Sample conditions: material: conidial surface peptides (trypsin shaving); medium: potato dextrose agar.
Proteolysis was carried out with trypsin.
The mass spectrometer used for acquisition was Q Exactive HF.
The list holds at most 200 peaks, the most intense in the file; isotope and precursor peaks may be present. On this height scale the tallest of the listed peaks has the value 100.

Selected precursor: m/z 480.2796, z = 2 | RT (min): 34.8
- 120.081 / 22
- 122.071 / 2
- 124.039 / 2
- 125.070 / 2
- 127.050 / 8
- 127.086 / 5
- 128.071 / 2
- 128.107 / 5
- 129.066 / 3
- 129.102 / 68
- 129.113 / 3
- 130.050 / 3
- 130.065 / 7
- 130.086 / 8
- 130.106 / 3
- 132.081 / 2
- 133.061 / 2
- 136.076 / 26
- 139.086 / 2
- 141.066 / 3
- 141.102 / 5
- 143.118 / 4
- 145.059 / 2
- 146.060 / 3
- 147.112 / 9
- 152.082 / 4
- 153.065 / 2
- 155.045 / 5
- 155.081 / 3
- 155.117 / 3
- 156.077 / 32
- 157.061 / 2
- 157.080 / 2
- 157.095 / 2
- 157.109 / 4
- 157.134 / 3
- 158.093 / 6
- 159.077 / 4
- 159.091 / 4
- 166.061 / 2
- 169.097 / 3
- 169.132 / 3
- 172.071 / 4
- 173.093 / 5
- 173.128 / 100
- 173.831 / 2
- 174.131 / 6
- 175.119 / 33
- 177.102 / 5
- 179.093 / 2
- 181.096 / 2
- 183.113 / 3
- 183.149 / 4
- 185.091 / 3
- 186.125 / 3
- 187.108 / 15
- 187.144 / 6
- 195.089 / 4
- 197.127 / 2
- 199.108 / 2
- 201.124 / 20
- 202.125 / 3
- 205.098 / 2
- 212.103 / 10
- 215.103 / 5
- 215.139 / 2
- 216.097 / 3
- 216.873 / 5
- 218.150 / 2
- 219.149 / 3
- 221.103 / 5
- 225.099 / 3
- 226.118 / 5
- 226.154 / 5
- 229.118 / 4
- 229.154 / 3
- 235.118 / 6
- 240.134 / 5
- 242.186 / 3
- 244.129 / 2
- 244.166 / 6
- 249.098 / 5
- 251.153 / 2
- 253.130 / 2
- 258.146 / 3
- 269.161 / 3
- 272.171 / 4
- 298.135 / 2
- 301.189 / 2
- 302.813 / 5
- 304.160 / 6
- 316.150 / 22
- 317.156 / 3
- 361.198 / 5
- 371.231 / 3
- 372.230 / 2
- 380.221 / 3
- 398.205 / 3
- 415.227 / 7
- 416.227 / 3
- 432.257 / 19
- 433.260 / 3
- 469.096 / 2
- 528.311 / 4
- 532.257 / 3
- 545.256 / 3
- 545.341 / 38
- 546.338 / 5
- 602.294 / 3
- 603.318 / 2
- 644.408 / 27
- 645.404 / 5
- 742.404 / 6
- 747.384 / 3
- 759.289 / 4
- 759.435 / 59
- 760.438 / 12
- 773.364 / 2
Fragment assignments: 175.119: y1 +R, 304.160: y2 +E, 432.257: y3 +K, 545.341: y4 +I, 759.435: y6 +VD, 380.221: y6^2, 201.124: b2 +VT, 157.109: y1-18, 158.093: y1-17, 742.404: y6-17, 183.113: b2-18, 173.128: a2, 316.150: internal TVD, 371.231: internal IKE, 129.113: immonium R, 174.131: a2 iso1, 202.125: b2 iso1, 317.156: internal TVD iso1, 433.260: y3 iso1, 760.438: y6 iso1
Assignment: VTVDIKER - 0.70; else VTDVIKER - 0.20
These differ by one swap of neighbours.
Neutral mass: 958.545 Da